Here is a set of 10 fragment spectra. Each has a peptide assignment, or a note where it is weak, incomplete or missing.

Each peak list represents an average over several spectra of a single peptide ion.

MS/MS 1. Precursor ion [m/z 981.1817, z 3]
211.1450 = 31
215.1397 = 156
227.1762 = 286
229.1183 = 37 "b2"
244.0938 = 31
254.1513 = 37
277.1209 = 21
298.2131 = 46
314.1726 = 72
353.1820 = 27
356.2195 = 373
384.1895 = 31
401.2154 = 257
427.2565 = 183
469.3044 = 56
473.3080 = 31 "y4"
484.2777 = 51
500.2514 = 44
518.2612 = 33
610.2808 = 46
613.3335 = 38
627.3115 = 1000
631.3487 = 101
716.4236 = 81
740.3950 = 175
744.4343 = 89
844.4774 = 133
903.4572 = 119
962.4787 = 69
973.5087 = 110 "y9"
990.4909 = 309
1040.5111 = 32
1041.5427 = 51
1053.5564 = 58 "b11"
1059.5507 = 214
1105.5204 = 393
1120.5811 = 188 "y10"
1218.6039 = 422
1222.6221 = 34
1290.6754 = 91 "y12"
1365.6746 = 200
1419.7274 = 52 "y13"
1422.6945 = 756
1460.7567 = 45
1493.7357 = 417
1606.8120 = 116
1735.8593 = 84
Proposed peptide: LDGPVTGN[Deamidated]GKIINELEGIFEGAGWNVIK (0.85)

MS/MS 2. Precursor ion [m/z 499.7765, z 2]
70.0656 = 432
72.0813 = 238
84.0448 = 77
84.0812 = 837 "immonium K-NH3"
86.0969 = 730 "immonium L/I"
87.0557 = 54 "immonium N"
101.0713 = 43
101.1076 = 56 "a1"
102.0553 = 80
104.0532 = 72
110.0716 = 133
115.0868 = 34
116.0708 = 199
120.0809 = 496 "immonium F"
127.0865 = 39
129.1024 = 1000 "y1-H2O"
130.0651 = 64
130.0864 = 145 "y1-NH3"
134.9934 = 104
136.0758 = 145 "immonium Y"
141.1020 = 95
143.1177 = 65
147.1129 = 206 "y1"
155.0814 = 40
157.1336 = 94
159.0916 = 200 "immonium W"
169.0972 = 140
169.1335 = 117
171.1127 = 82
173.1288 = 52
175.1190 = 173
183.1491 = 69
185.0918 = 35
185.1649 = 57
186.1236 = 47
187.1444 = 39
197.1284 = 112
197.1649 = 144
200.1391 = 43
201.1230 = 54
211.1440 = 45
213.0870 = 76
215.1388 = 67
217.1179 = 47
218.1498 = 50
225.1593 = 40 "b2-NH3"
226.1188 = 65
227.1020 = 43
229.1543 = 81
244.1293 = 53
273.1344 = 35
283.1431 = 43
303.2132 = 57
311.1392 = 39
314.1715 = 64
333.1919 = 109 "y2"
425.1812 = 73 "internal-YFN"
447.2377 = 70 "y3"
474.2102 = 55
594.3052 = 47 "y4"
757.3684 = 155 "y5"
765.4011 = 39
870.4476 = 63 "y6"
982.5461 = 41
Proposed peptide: KIYFNWK (0.99)

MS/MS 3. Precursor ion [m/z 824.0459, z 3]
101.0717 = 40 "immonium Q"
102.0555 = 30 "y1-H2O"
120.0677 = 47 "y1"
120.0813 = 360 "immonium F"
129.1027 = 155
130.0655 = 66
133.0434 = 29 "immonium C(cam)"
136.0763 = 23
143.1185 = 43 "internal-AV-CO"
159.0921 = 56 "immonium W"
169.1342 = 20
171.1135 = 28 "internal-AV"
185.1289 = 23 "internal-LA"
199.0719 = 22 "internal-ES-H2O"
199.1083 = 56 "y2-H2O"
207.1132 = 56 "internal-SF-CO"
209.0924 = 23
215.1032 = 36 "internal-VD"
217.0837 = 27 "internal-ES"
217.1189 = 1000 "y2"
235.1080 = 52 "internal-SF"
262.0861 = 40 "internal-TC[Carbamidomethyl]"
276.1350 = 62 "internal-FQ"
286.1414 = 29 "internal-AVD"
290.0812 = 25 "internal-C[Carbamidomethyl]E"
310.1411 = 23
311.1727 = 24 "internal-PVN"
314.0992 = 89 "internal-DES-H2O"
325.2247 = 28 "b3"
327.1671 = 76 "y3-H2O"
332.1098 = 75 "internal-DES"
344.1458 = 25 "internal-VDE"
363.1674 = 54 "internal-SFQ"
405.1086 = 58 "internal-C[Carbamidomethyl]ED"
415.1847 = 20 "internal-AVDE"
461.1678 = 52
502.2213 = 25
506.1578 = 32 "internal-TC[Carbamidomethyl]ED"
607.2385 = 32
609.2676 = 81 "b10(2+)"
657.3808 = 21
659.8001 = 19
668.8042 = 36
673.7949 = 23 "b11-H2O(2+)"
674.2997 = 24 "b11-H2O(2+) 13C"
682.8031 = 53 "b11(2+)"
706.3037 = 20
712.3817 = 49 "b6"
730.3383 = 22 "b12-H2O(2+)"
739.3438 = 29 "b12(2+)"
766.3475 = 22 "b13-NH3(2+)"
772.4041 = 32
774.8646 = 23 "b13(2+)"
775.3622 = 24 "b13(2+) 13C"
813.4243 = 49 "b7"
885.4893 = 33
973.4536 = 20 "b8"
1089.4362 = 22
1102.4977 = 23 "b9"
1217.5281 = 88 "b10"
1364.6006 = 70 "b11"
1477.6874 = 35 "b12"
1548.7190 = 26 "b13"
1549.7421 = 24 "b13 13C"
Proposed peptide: KPVNSWTC[Carbamidomethyl]EDFLAVDESFQPT (0.99)

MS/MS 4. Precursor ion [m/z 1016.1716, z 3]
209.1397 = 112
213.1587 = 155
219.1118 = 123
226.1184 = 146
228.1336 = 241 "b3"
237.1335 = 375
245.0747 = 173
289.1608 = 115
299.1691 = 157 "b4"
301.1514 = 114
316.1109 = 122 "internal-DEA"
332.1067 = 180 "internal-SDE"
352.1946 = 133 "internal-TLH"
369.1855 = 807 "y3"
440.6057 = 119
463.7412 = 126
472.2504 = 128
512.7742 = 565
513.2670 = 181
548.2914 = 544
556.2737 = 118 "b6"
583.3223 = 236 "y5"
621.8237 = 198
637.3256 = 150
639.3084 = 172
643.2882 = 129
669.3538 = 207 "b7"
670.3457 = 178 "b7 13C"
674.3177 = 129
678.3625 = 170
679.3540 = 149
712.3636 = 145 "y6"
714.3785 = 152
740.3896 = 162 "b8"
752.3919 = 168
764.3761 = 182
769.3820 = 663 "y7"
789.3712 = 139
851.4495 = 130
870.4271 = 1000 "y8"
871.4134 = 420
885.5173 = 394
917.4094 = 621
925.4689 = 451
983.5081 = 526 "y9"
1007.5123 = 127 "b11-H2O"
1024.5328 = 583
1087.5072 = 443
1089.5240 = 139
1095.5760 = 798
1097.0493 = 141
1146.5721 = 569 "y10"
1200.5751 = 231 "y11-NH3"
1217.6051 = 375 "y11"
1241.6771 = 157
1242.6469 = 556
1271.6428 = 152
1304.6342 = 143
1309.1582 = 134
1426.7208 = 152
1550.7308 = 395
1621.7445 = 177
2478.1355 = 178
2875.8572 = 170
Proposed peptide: LGGAQEIAN[Deamidated]AVAFLASDEAAYITGETLHVN (0.90)

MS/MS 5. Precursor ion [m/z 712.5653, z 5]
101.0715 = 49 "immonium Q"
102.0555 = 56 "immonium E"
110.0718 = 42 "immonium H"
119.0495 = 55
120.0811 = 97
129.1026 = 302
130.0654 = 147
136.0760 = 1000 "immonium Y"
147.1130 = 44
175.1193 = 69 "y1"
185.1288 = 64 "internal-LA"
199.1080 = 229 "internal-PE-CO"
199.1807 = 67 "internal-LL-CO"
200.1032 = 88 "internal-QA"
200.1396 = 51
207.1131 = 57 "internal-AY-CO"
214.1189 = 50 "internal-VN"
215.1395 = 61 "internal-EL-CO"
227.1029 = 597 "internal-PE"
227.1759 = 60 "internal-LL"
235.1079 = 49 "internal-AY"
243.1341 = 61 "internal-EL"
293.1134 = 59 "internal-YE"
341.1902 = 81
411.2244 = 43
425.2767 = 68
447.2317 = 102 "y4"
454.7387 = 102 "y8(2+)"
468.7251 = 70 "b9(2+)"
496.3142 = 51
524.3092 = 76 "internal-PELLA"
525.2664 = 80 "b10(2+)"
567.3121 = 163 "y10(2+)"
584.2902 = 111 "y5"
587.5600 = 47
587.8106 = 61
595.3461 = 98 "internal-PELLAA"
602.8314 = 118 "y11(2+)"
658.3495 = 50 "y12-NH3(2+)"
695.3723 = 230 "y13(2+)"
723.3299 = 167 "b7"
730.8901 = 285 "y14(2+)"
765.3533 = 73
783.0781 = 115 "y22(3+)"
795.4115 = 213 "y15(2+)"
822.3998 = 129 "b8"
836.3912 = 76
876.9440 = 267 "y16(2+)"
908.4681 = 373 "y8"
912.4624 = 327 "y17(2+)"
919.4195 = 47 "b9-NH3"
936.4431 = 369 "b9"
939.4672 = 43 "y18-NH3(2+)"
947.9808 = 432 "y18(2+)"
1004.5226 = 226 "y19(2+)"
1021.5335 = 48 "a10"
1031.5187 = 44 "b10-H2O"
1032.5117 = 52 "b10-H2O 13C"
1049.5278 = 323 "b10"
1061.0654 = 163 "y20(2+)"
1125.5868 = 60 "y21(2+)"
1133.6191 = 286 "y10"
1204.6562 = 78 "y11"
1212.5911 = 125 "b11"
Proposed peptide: KTADGSYVNLYPELLAAYEAGQAPKPNIHGNTR (0.99)

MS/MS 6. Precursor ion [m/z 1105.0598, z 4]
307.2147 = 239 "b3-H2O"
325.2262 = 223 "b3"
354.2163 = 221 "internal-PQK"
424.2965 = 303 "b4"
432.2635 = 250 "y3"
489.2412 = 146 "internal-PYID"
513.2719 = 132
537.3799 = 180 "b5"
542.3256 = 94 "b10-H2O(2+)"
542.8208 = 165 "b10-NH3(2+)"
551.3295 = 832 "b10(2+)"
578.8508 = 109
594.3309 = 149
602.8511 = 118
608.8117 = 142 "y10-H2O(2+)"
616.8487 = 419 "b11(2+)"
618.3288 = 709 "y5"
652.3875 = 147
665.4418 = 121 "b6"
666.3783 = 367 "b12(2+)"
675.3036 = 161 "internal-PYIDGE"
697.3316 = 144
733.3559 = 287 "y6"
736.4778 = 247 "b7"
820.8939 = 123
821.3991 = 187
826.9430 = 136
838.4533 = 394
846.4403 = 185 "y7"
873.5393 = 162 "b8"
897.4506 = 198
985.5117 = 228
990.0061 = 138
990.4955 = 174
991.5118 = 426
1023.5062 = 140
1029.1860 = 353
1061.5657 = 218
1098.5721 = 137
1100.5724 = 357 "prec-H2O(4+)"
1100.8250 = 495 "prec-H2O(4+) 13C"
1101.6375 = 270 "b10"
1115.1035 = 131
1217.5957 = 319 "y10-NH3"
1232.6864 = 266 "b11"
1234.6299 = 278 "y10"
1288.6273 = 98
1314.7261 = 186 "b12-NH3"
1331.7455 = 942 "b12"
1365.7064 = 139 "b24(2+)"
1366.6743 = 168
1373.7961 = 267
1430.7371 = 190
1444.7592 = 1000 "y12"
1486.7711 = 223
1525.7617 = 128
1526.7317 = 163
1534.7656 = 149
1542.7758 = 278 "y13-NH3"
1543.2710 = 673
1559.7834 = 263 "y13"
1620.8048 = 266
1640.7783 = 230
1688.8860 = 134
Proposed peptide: KPVVLQAHLDMVPQKN[Deamidated]N[Deamidated]DTVHDFTKDPIQPYIDGEWVK (0.90)

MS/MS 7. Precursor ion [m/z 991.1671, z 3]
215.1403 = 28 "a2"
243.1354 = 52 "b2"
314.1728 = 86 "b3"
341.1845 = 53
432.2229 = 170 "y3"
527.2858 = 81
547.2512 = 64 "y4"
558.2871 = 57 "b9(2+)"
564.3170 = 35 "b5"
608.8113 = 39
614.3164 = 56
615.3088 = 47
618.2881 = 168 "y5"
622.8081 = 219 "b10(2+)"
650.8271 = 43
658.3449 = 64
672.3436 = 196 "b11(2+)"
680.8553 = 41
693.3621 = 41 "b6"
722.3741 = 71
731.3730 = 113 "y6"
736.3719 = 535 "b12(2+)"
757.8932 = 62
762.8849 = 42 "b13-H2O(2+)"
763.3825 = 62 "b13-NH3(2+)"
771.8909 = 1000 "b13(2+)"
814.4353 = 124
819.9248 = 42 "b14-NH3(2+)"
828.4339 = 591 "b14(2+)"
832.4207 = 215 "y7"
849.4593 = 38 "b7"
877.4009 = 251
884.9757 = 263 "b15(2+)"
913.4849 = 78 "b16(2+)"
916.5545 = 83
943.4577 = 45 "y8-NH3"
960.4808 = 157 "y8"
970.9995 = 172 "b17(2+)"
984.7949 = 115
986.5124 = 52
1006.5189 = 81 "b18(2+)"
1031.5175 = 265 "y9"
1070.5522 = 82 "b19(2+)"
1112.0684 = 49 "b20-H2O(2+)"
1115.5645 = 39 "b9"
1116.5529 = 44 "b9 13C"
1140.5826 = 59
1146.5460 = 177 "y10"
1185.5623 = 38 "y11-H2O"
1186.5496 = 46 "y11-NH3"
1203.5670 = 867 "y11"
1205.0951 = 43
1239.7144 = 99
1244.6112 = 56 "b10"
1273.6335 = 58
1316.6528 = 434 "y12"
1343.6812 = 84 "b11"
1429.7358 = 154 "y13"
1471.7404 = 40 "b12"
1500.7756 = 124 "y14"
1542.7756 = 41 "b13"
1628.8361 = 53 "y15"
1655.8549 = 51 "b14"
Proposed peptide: LEALHERHEEVQALLGDAQTIADQER (0.99)

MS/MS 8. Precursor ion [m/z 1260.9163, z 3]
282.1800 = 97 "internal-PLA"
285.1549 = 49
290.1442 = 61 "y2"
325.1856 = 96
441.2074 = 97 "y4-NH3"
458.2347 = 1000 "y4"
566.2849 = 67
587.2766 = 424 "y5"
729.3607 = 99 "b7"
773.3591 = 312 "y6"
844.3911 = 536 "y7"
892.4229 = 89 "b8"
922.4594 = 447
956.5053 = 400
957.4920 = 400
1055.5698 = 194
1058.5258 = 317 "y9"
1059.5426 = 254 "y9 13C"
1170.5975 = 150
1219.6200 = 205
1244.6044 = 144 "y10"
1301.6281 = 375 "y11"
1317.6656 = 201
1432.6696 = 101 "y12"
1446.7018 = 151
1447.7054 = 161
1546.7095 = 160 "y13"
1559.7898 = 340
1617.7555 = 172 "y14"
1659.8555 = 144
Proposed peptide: LEAGMNLYGQEMDETISPLAANMGWTIAWEPADR (0.90)

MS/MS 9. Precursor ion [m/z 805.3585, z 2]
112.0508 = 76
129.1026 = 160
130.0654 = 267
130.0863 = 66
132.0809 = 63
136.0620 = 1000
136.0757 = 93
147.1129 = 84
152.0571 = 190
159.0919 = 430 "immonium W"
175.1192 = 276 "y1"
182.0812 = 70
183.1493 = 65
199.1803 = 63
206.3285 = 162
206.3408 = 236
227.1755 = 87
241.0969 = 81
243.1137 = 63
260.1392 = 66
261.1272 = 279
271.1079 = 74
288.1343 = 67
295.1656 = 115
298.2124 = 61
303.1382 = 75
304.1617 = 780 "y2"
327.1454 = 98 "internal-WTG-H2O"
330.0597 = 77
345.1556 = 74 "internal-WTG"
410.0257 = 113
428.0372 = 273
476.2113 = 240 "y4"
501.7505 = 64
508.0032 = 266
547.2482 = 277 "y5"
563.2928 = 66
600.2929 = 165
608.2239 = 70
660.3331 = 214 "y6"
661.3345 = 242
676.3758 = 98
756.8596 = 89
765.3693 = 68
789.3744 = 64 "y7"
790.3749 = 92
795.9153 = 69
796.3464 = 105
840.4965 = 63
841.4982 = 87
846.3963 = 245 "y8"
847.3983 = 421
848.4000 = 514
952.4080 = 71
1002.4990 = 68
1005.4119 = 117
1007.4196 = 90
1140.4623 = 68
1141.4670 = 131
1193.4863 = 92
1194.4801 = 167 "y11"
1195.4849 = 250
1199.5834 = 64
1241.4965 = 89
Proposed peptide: KWTGMC[Carbamidomethyl]GELAGDER (0.99)

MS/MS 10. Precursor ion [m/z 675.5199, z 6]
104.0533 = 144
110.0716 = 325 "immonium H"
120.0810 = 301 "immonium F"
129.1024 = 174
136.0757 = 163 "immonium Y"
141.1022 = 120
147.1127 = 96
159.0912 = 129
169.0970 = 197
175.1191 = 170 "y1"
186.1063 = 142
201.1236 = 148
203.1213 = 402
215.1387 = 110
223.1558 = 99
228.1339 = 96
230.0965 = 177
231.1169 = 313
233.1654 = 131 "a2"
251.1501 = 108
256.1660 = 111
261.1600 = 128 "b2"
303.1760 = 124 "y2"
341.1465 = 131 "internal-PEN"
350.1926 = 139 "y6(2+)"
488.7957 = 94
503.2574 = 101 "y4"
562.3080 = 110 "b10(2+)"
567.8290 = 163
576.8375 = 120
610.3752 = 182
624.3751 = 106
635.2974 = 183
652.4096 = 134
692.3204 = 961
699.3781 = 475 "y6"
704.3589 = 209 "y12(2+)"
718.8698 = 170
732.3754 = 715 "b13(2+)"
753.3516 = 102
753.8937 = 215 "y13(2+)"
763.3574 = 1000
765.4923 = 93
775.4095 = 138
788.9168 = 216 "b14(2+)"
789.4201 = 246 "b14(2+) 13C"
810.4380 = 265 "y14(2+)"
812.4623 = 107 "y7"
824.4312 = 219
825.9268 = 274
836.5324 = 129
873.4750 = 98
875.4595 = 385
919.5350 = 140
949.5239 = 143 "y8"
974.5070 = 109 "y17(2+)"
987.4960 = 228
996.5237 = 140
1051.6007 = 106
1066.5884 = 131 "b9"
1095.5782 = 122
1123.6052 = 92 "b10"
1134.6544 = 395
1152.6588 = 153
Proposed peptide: LFLTHGHLFGPENLPALN[Deamidated]QNDVLVYGHTHLPVAEQR (0.65); LFLTHGHLFGPEN[Deamidated]LPALNQNDVLVYGHTHLPVAEQR (0.10); LFLTHGHLFGPENLPALNQN[Deamidated]DVLVYGHTHLPVAEQR (0.10)

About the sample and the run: Sample origin: Escherichia coli. These are HCD spectra.